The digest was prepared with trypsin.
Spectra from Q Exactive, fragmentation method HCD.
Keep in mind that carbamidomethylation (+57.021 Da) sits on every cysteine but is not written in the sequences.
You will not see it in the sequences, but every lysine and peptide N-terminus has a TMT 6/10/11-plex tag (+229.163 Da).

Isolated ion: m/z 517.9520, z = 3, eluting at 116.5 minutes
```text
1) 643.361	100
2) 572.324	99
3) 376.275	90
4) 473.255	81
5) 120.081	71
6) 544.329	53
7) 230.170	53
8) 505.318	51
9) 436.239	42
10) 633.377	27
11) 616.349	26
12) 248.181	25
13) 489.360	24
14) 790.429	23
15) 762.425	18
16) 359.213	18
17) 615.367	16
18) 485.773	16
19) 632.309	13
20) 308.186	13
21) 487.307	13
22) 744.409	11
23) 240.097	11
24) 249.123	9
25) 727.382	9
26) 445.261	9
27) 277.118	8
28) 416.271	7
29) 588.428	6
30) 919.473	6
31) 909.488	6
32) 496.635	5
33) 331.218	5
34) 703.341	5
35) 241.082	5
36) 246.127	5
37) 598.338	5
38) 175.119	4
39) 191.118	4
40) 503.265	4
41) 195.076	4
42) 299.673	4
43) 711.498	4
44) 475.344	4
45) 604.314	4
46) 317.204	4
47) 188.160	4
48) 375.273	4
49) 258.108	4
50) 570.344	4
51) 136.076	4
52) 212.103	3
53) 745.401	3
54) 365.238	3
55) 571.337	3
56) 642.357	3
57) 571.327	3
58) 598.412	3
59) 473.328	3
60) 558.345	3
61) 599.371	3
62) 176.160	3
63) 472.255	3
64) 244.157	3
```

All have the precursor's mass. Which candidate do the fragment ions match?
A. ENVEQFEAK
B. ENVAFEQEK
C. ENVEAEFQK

It's B: ENVAFEQEK.

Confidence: very strong, 99%
Fragment annotation:
- 376.275: y1
- 505.318: y2
- 633.377: y3
- 762.425: y4
- 909.488: y5
- 359.213: b1
- 473.255: b2
- 572.324: b3
- 643.361: b4
- 790.429: b5
- 919.473: b6
- 487.307: y2-18
- 244.157: y2-18^2
- 615.367: y3-18
- 616.349: y3-17
- 308.186: y3-18^2
- 744.409: y4-18
- 331.218: a1
- 445.261: a2
- 544.329: a3
- 240.097: internal EQ-18
- 249.123: internal FE-28
- 258.108: internal EQ
- 277.118: internal FE
- 120.081: immonium F
- 230.170: cleaved tag